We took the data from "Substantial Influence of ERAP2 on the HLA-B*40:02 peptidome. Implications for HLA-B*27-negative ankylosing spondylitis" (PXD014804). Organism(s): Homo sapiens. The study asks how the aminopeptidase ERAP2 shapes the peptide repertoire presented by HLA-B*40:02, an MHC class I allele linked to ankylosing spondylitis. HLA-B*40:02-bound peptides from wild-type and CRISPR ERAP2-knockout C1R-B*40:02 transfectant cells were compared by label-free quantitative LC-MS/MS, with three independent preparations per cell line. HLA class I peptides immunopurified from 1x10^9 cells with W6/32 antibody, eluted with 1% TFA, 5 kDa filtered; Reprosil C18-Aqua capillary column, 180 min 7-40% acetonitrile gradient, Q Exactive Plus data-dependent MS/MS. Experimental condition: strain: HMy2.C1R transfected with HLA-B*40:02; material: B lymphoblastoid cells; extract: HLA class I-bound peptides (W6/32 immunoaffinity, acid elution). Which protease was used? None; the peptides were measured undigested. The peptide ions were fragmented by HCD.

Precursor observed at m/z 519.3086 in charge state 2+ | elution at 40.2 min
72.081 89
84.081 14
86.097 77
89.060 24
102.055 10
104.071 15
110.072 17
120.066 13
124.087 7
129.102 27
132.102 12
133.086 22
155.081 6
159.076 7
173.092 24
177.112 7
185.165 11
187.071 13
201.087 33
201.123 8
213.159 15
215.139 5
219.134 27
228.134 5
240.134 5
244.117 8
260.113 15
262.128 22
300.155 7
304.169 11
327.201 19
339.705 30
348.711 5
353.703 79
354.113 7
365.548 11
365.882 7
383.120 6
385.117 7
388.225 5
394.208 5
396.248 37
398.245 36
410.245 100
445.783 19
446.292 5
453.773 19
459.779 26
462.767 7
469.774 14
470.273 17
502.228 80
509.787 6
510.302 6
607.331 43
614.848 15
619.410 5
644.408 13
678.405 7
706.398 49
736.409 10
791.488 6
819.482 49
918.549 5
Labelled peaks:
120.066	y1
219.134	y2
201.087	b2
470.273	b4
607.331	b5
304.169	b5²⁺
706.398	b6
353.703	b6²⁺
819.482	b7
410.245	b7²⁺
918.549	b8
459.779	b8²⁺
102.055	y1-H2O
201.123	y2-H2O
173.092	a2
678.405	a6
791.488	a7
510.302	parent-H2O²⁺
185.165	int(VL-CO)
213.159	int(VL)
72.081	imm V
86.097	imm L/I
110.072	imm H
Possible sequences: {"AEIRHVLVT": "99%"}
Molecular formula: C46H80N14O13 | Matched intensity: 55% | Bonds covered: 6 of 8 | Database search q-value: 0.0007 | Protein match: Myosin light polypeptide 6 (MYL6, P60660) | Organism: Homo sapiens